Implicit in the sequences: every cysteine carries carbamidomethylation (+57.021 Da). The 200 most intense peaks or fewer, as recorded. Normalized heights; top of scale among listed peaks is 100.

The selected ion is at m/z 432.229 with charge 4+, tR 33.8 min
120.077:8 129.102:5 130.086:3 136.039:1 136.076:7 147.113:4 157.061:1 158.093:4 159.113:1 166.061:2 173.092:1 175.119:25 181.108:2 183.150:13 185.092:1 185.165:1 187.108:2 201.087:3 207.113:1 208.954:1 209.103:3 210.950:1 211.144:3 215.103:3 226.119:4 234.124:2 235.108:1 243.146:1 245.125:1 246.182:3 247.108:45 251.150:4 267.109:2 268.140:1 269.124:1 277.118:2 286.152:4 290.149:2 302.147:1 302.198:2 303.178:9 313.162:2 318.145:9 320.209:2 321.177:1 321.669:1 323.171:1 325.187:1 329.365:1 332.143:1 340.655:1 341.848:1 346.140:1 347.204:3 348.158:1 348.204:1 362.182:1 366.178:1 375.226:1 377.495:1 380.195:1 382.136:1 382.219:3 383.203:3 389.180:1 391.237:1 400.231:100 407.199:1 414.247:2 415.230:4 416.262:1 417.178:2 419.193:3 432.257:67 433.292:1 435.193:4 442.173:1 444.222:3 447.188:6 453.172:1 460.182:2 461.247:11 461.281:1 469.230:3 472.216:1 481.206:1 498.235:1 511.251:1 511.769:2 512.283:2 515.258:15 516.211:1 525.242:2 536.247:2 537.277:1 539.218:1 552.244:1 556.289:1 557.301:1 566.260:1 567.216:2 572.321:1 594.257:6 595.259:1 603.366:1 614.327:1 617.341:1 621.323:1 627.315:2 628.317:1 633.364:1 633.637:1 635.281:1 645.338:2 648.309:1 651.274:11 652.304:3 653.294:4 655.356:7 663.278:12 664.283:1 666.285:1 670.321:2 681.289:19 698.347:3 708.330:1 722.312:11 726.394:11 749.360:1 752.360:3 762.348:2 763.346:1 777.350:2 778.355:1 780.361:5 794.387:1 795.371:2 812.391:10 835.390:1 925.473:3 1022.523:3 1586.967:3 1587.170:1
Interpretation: NEIHPIPLNADHEVK
Reliability: 90%
Alternatives: -
Modifications: none; Formula: C76H120N22O24; Calculated mass: 1724.8846 Da; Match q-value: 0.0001; Neutral mass: 1724.887 Da; Stretches of unproven order: N1-I6
Identified fragments: y7 = 812.391, y1-H2O = 129.102, y1 = 147.113, y6 = 698.347, y9 = 1022.523, y1-NH3 = 130.086, y8 = 925.473, y2 = 246.182, y9^2+ = 511.769, y4 = 512.283, y7-NH3 = 795.371, y5 = 627.315, y7-H2O = 794.387, y3 = 375.226, y5 isotope = 628.317
Likely also present: DRYTDALNATR (3+), giving y1 = 175.119, y3 = 347.204, y4 = 461.247, b4 = 536.247, b5 = 651.274, b6 = 722.312, b7 = 835.390

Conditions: Sampled organism(s): Schistosoma mansoni. Conditions of this sample: material: esophageal fragment; time: adult, 45 days after mouse infection. For digestion, trypsin was used.